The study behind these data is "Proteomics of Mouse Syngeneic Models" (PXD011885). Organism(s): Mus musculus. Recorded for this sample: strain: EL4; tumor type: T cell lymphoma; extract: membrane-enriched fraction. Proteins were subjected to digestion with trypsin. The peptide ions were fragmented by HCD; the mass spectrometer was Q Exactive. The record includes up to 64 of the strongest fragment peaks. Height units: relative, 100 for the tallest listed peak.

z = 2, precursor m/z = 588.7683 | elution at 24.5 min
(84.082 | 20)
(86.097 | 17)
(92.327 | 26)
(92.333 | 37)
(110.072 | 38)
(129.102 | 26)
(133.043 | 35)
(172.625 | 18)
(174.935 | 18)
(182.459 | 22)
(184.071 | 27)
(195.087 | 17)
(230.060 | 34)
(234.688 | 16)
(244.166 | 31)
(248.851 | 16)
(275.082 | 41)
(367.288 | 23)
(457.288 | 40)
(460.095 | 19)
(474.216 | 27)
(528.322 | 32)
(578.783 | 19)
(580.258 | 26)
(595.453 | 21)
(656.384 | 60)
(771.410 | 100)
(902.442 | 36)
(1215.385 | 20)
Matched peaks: 244.17 -> y2 +PK | 457.29 -> y4 +GR | 528.32 -> y5 +A | 656.38 -> y6 +Q | 771.41 -> y7 +D | 275.08 -> b2 +C[Carbamidomethyl]N | 129.10 -> y1-H2O | 133.04 -> a1 | 580.26 -> parent-NH3²⁺ | 84.08 -> immonium K-NH3
Sequence: C[Carbamidomethyl]NMDQAGRPK (confident)
Modifications: carbamidomethylation on C1 | Formula: C45H77N17O16S2 | Calculated mass: 1175.5176 Da | Mass error: +3.8 ppm | Explained intensity: 48% | Bonds covered: 6 of 9 | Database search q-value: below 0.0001 | Species: Mus musculus | Order not fixed by the main ion series: C1-N2, G7-R8, P9-K10